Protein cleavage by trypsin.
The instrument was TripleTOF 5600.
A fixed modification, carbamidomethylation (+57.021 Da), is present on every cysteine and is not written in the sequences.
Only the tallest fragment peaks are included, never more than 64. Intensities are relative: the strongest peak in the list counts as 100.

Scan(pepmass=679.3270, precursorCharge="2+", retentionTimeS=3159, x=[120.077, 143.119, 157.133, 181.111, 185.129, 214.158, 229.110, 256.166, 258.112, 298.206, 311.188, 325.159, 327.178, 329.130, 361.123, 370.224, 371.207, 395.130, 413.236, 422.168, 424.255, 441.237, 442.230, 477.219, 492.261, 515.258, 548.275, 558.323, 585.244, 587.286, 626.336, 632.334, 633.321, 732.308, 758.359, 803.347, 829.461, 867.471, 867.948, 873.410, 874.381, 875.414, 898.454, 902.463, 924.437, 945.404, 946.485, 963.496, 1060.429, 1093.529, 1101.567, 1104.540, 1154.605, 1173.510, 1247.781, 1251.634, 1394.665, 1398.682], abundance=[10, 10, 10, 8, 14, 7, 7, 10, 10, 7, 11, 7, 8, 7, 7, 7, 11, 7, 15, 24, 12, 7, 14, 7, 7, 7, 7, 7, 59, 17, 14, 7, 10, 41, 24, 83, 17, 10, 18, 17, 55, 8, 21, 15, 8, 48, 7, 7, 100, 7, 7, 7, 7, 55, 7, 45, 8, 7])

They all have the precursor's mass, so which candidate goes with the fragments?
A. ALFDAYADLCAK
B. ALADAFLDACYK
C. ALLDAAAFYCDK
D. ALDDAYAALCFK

C; ALLDAAAFYCDK.

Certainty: confident, 99%
Assignments: 157.13 a2, 185.13 b2, 413.24 b4, 422.17 y3, 585.24 y4, 732.31 y5, 803.35 y6, 874.38 y7, 945.40 y8, 1060.43 y9, 1173.51 y10